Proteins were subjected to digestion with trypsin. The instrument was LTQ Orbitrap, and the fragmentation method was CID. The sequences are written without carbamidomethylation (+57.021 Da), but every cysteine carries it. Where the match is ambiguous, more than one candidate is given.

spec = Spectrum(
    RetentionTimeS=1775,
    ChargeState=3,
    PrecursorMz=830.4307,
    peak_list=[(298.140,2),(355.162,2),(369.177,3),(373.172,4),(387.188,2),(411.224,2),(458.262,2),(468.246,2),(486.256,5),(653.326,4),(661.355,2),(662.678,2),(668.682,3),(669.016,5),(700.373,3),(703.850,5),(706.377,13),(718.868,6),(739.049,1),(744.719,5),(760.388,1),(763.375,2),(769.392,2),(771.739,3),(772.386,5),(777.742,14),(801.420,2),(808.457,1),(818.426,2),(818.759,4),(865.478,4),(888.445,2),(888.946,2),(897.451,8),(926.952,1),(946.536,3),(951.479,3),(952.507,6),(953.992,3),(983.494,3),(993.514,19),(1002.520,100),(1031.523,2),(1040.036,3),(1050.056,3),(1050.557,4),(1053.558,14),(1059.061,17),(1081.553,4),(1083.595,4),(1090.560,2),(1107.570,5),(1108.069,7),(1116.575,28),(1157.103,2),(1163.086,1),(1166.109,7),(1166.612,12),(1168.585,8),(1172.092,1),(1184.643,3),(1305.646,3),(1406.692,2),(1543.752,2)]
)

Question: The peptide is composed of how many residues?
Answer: 23 residues.

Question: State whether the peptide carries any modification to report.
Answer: Negative.

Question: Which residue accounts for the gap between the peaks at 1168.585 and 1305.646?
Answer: With a residue mass of 137.059, histidine (H) matches the gap of 137.061.

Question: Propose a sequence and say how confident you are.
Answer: SAVDLPIHLHTHDTSGNGLLTYK (prob. 0.99)

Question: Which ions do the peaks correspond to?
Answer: 355.162 [b(4)-H2O], 373.172 [b(4)], 411.224 [y(3)], 458.262 [a(5)], 468.246 [b(5)-H2O], 486.256 [b(5)], 653.326 [y(12) 2+], 661.355 [b(12) 2+], 703.850 [y(13) 2+], 718.868 [b(13) 2+], 744.719 [y(20) 3+], 760.388 [b(14)-H2O 2+], 763.375 [y(14)-H2O 2+], 769.392 [b(14) 2+], 772.386 [y(14) 2+], 777.742 [y(21) 3+], 801.420 [y(22) 3+], 808.457 [y(7)], 865.478 [y(8)], 888.445 [y(16)-H2O 2+], 888.946 [y(16)-NH3 2+], 897.451 [y(16) 2+], 926.952 [b(18) 2+], 946.536 [b(9)], 952.507 [y(9)], 953.992 [y(17) 2+], 983.494 [b(19) 2+], 993.514 [y(18)-H2O 2+], 1002.520 [y(18) 2+], 1031.523 [b(20)-NH3 2+], 1040.036 [b(20) 2+], 1050.056 [y(19)-H2O 2+], 1050.557 [y(19)-NH3 2+], 1053.558 [y(10)], 1059.061 [y(19) 2+], 1081.553 [b(21)-H2O 2+], 1083.595 [b(10)], 1090.560 [b(21) 2+], 1107.570 [y(20)-H2O 2+], 1108.069 [y(20)-NH3 2+], 1116.575 [y(20) 2+], 1157.103 [y(21)-H2O 2+], 1163.086 [b(22)-H2O 2+], 1166.109 [y(21) 2+], 1166.612 [y(21) 2+ M+1], 1168.585 [y(11)], 1172.092 [b(22) 2+], 1184.643 [b(11)], 1305.646 [y(12)], 1406.692 [y(13)], 1543.752 [y(14)]